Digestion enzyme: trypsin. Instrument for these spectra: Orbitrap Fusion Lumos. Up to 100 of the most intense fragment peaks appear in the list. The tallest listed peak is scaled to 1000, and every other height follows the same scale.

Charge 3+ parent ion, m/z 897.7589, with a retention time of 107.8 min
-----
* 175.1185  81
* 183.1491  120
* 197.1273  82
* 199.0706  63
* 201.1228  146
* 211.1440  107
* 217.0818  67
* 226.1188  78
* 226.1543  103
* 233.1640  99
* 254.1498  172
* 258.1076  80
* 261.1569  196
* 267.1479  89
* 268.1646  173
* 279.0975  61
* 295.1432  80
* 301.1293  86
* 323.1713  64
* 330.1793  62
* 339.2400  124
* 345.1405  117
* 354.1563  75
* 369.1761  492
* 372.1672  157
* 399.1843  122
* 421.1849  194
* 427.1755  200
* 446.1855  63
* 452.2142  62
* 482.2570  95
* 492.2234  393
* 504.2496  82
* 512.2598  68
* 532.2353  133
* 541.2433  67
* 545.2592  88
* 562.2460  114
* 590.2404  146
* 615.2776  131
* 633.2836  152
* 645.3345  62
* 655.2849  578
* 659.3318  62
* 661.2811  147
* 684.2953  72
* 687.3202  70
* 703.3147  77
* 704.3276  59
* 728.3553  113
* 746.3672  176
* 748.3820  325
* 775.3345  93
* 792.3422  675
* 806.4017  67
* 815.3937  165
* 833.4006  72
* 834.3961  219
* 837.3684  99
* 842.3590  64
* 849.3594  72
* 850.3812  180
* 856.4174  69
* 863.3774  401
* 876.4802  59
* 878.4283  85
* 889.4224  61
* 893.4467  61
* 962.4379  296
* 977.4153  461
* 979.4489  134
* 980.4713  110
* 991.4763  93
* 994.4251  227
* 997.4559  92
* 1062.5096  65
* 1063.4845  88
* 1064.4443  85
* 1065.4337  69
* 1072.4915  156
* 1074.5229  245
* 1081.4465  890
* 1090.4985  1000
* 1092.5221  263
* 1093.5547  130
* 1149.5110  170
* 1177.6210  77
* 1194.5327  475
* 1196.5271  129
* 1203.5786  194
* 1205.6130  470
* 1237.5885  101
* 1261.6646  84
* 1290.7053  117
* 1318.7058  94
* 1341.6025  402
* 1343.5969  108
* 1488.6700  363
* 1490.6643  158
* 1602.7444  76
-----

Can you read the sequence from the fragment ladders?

Precursor at m/z 897.7589 and 3+, hence neutral mass 2690.255 Da.

The y series goes from the C-terminus, and its starting value is water plus a proton (19.018):
y2 261.1569: +242.1391 = a gap (could be E + L/I, or K + N, in either order)
y3 421.1849: +160.0280 = C(+57.02)
y4 492.2234: +71.0385 = A
y5 655.2849: +163.0615 = Y
y6 792.3422: +137.0573 = H
y7 863.3774: +71.0352 = A
y8 994.4251: +131.0477 = M
y9 1081.4465: +87.0214 = S
y10 1194.5327: +113.0862 = L/I
y11 1341.6025: +147.0698 = F
y12 1488.6700: +147.0675 = F
End of the y ladder to MH+: 1202.59 = a gap of unknown composition

b series, N-terminal residue first, counted from a proton (1.007):
b2 211.1440: +210.1367 = a gap (could be L/I + P, in either order)
b3 268.1646: +57.0206 = G
b5 482.2570: +214.0924 = a gap (could be D + V, in either order)
b7 746.3672: +264.1102 = a gap (could be T + Y, in either order)
b8 833.4006: +87.0334 = S
b9 962.4379: +129.0373 = E
b10 1090.4985: +128.0606 = Q
b11 1203.5786: +113.0801 = L/I

From these steps alone: [210.1367]G[214.0924][264.1102]SEQLFFLSMAHYAC(cam)[242.1391]. L = Leu or Ile.

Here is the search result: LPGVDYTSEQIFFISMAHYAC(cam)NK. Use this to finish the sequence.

The gap of 210.1367 is LP, calculated 210.137.
The gap of 214.0924 is VD, calculated 214.095.
The gap of 264.1102 is YT, calculated 264.111.
The gap of 242.1391 is NK, calculated 242.138.
Whole peptide: calculated 2690.251 Da, measured 2690.255.

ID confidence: 98%
Marked peaks:
mz,ion
183.1491,a2+
199.0706,internal SE-H2O
201.1228,internal IS
211.1440,b2+
217.0818,internal SE
254.1498,internal PGV
258.1076,internal EQ
261.1569,y2+
267.1479,internal FF-CO
268.1646,b3+
279.0975,internal DY
295.1432,internal FF
301.1293,internal HY
345.1405,internal SEQ
369.1761,internal PGVD
372.1672,internal AHY
421.1849,y3+
427.1755,internal SMAH
446.1855,internal TSEQ
482.2570,b5+
492.2234,y4+
532.2353,internal PGVDY
633.2836,internal PGVDYT
655.2849,y5+
728.3553,b7-H2O+
746.3672,b7+
792.3422,y6+
815.3937,b8-H2O+
833.4006,b8+
856.4174,y14-H2O++
863.3774,y7+
962.4379,b9+
994.4251,y8+
1062.5096,a10+
1072.4915,b10-H2O+
1081.4465,y9+
1090.4985,b10+
1194.5327,y10+
1203.5786,b11+
1341.6025,y11+
1488.6700,y12+